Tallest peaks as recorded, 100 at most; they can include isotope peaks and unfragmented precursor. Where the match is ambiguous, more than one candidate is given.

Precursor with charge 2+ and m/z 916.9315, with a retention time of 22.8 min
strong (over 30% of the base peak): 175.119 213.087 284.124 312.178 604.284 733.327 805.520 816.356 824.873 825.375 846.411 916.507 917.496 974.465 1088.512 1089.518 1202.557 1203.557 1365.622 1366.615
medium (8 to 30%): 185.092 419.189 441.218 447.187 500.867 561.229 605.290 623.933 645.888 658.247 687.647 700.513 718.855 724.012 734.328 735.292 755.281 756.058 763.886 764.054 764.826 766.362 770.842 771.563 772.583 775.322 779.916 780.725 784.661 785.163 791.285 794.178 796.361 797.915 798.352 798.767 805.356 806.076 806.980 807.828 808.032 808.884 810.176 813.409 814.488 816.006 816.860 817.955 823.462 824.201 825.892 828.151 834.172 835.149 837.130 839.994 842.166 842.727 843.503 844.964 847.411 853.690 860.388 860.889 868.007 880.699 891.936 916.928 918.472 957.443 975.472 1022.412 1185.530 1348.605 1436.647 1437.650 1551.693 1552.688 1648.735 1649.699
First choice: LAPDAYNNQIEYEHR
Confidence: 99%
PTMs: none
Precursor mass error: -0.3 ppm
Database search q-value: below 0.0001
From protein: Methylcytosine dioxygenase TET2 (TET2, Q6N021)
Location: 1340-1354
Taxon: Homo sapiens
Precursor neutral mass: 1831.848 Da
Stretches of unproven order: none
Fragment annotation: 175.119: y1; 312.178: y2; 441.218: y3; 604.284: y4; 733.327: y5; 846.411: y6; 974.465: y7; 1088.512: y8; 1202.557: y9; 1365.622: y10; 1436.647: y11; 1551.693: y12; 1648.735: y13; 824.873: y13²⁺; 860.388: y14²⁺; 957.443: y7-NH3; 1185.530: y9-NH3; 816.356: y13-NH3²⁺; 916.928: precursor²⁺; 284.124: int(APD); 447.187: int(PDAY); 561.229: int(PDAYN); 605.290: y4+i; 734.328: y5+i; 816.860: y13-NH3²⁺+i; 825.375: y13²⁺+i; 847.411: y6+i; 860.889: y14²⁺+i; 975.472: y7+i; 1089.518: y8+i; 1203.557: y9+i; 1366.615: y10+i; 1437.650: y11+i; 1552.688: y12+i

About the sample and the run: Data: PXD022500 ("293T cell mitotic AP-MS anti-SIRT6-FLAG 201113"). In terms of species, the sample is from Homo sapiens. Paclitaxel-arrested 293T cells lysed, anti-FLAG immunoprecipitation, SDS-PAGE, in-gel tryptic digestion; nano-LC C18 120 min gradient, Q Exactive HF-X DDA, ion trap CID MS/MS; Sequest HT/Proteome Discoverer and SAINT scoring. Sample details: strain: HEK293T; material: cells; treatment: paclitaxel (mitotic arrest); time: mitosis; medium: DMEM with 10% fetal bovine serum; extract: anti-FLAG immunoprecipitation, in-gel digest. Protease: trypsin. The fragmentation method was HCD.